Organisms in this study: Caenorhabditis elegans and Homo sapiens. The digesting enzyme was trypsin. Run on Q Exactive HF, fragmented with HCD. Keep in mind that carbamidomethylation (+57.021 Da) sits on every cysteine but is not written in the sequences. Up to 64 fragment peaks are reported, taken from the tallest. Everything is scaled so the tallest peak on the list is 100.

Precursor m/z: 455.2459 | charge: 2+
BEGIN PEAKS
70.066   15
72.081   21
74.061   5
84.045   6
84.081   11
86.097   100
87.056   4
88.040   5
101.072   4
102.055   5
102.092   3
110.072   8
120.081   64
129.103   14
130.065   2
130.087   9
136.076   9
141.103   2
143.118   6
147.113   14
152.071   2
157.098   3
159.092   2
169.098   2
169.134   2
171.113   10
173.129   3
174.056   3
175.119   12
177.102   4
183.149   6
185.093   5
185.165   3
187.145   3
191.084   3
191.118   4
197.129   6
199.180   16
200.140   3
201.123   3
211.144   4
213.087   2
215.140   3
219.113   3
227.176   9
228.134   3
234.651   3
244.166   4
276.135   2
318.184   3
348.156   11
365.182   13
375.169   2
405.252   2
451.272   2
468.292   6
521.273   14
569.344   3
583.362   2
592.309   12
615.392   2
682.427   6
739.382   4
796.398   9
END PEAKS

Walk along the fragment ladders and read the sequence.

The precursor sits at m/z 455.2459 with charge 2+, so the neutral mass is 908.477 Da.

y series, C-terminal residue first, counted from water plus a proton (19.018):
y1 147.113: +128.095 = K
y 365.182: +218.069 = a gap that could be A + M(+15.99), or M + S
y 521.273: +156.091 = a gap that could be R, or G + V
y 592.309: +71.036 = A
y 739.382: +147.073 = F
y 796.398: +57.016 = G
The last y ion falls 113.09 short of MH+, which corresponds to L/I

b series, N-terminal residue first, counted from a proton (1.007):
b2 171.113: +170.106 = a gap that could be A + V, or G + L/I
b3 318.184: +147.071 = F

Together the steps give LGFA[156.091][218.069]K, with each open stretch written as its mass. Each L may be isoleucine.

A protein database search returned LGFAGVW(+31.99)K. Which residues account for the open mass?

156.091 Da is GV, whose residues add up to 156.090.
218.069 Da is W(+31.99), whose residues add up to 218.069.
Calculated mass 908.476 Da; observed 908.477 Da.

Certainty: fairly confident
Assignments: 72.081 is imm V; 84.081 is imm K-NH3; 86.097 is imm L/I; 120.081 is imm F; 129.103 is y1-H2O; 130.087 is y1-NH3; 143.118 is a2; 147.113 is y1; 157.098 is internal-GV; 159.092 is imm W; 171.113 is b2; 191.118 is internal-FA-CO; 219.113 is internal-FA; 228.134 is internal-AGV; 276.135 is internal-GFA; 318.184 is b3; 348.156 is y2-NH3; 365.182 is y2; 375.169 is internal-GVW(+31.99); 521.273 is y4; 592.309 is y5; 739.382 is y6; 796.398 is y7